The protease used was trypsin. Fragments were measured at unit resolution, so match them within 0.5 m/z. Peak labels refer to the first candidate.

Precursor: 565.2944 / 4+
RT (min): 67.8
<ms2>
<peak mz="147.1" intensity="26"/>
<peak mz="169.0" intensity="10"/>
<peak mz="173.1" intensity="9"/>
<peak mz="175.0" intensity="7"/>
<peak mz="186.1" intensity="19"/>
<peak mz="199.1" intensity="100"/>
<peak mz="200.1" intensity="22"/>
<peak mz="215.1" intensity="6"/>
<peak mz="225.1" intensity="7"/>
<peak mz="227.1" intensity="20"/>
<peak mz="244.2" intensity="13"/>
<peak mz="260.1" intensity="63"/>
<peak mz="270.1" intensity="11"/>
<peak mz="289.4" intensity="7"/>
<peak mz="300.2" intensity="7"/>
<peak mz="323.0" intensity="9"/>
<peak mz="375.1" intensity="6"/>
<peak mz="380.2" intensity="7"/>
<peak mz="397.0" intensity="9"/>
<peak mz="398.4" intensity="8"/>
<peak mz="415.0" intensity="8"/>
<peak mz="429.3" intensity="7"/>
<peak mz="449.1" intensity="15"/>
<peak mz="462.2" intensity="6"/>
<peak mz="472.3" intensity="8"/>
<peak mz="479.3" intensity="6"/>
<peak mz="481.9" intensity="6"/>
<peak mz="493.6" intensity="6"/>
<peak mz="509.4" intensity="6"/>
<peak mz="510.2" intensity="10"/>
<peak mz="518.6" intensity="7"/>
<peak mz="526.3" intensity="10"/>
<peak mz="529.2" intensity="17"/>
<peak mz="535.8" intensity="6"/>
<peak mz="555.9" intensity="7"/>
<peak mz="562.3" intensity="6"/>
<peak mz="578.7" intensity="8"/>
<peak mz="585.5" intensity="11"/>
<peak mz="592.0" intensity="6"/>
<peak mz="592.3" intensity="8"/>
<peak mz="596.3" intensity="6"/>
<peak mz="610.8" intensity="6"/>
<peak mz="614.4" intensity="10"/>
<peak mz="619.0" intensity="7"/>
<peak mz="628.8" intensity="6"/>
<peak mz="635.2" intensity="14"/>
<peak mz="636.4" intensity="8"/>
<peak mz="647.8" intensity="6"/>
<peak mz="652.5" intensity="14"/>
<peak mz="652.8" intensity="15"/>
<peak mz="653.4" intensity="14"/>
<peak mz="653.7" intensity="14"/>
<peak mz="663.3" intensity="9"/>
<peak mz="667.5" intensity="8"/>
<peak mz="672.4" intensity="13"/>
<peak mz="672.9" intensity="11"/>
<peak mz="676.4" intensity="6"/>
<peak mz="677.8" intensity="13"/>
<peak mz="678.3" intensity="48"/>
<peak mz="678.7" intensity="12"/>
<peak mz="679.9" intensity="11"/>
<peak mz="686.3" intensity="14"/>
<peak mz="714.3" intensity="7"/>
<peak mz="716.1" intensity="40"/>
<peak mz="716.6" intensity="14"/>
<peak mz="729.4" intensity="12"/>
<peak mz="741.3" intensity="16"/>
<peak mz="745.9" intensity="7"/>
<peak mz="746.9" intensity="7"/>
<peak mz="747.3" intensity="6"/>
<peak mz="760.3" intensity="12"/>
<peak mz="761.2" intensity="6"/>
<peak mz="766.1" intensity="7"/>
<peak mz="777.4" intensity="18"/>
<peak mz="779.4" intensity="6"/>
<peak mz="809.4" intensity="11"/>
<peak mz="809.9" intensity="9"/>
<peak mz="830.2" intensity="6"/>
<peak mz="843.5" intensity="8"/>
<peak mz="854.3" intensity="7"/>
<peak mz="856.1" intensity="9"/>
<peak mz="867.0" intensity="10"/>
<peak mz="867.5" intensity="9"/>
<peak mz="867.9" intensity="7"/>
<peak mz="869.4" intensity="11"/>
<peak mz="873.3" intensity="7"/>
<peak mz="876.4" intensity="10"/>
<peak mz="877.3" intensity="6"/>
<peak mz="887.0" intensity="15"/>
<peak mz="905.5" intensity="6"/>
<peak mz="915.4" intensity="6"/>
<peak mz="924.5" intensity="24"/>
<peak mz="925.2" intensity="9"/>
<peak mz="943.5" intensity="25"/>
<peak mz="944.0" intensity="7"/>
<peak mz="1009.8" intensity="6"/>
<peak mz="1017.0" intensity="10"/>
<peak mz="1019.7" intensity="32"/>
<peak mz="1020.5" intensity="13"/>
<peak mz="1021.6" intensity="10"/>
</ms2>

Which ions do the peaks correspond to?
y1 (147.1), y2 (260.1), y3 (375.1), y4 (472.3), y5 (529.2), y6 (676.4), y7 (777.4), y8 (905.5), y10 (1019.7), y10^2+ (510.2), y12^2+ (652.8), y15^2+ (809.4), y16^2+ (867.0), y19^3+ (678.3), y20^3+ (716.1), b2 (227.1), b5 (526.3), b14^2+ (741.3), y7-NH3 (760.3), a2 (199.1), y7-NH3 13C (761.2), y10 13C (1020.5)

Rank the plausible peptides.
LIGQNDKADFHGGKTFGPDLK (confident, 99%)

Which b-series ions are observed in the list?
b2, b5 and b14.

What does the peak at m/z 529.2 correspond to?
It is y5 at m/z 529.2: the last 5 residues (GPDLK), charge 1+.

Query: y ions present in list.
y1, y2, y3, y4, y5, y6, y7, y8, y10, y12, y15, y16, y19 and y20.

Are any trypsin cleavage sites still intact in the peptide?
Total missed: 2 (after K7 and K14).